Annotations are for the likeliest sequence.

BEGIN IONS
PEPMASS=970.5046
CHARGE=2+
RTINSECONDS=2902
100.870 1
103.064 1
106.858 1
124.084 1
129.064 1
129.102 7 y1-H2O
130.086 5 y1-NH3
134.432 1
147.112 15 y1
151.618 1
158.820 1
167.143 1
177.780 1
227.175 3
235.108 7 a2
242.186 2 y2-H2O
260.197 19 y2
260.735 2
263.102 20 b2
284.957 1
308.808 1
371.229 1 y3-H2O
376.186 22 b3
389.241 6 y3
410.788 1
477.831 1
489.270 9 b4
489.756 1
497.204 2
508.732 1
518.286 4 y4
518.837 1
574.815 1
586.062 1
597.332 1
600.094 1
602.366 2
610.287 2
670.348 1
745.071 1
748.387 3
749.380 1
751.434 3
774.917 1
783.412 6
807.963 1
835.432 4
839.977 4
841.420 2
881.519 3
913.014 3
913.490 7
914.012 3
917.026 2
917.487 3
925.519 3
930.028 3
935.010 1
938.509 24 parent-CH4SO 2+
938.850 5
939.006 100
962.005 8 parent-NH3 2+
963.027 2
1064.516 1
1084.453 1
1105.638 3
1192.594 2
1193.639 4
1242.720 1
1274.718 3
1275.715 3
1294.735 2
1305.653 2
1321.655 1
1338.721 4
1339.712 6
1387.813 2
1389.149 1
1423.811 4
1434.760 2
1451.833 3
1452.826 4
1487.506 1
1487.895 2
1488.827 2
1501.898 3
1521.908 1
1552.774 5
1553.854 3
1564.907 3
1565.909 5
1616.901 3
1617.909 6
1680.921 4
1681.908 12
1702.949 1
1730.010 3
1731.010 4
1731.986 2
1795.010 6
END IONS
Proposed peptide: DFILLTM[+15.9949]RVSTEEELK
Match probability: 99%
PTMs: oxidation on M7 | Molecular formula: C85H142N20O29S | Monoisotopic mass: 1938.9972 Da | Precursor error: -1.3 ppm | Explained intensity: 32% | From protein: E3 ubiquitin-protein ligase RNF213 (RNF213, Q63HN8) | Protein positions: 3770-3785 | Precursor neutral mass: 1938.995 Da | Order not shown by the fragments: D1-F2, L5-E12

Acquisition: Biological source: Homo sapiens. Proteins were digested with trypsin. Precursors were fragmented using HCD.